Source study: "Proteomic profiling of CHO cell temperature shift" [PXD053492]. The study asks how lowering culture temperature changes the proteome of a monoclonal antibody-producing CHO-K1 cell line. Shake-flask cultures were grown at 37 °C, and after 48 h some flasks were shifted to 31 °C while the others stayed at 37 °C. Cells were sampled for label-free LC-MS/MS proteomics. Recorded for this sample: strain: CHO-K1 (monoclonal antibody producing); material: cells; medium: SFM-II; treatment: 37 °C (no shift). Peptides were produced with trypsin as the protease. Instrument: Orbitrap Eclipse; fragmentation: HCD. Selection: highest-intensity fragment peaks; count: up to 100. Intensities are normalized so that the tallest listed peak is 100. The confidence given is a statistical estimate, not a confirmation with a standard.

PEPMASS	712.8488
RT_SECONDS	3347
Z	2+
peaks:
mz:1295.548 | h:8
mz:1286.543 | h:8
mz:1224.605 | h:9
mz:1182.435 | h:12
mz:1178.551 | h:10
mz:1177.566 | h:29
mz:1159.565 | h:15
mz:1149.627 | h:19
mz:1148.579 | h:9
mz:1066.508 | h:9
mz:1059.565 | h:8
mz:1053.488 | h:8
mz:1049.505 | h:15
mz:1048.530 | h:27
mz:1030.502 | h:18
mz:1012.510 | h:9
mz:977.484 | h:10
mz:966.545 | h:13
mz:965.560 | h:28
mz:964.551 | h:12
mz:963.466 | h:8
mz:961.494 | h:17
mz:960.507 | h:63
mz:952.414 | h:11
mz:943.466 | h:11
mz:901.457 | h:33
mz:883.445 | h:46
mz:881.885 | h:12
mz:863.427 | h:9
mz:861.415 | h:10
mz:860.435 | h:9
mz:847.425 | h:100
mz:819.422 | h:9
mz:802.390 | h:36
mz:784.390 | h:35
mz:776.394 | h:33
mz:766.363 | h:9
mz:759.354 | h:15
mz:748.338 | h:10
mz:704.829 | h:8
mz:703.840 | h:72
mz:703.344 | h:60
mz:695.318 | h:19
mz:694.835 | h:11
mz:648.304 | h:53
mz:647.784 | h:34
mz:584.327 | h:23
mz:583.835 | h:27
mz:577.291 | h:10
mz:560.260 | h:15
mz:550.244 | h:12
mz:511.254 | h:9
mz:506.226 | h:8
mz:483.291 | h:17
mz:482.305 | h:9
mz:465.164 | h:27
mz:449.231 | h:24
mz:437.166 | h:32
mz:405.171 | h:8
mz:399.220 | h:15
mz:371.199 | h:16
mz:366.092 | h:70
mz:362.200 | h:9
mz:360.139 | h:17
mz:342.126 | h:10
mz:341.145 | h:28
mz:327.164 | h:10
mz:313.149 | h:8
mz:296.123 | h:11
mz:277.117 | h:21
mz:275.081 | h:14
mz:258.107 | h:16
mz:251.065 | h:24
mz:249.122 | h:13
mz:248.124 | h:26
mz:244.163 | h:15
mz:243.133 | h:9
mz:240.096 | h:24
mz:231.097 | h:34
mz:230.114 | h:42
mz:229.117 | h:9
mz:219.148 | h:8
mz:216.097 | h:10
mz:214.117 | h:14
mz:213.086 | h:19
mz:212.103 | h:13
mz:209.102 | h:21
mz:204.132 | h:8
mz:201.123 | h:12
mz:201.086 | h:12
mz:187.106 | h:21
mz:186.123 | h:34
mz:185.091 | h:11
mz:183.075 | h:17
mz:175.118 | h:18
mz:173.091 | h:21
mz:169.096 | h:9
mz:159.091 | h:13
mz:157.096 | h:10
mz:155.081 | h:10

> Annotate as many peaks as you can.
173.091: a2
183.075: b2-H2O
201.086: b2
230.114: a3
231.097: y2-NH3
240.096: b3-H2O
248.124: y2
258.107: b3
341.145: b4-H2O
360.139: y3-NH3
405.171: internal-FEQ
506.226: y4-H2O
703.840: parent-H2O^2
802.390: b8
883.445: b9-H2O
901.457: b9
1048.530: b10
1049.505: y9-NH3
1159.565: b11-H2O
1177.566: b11
1224.605: y11

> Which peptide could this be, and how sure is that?
EAGTTDKVVFEQT 99%

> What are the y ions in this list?
y2 and y11.

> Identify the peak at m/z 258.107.
At m/z 258.107: b3, corresponding to the first 3 residues (EAG), charge 1+.

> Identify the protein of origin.
Triosephosphate isomerase (A0A8C2N272), residues 173 to 185 (not unique: other genes encoding it, 1).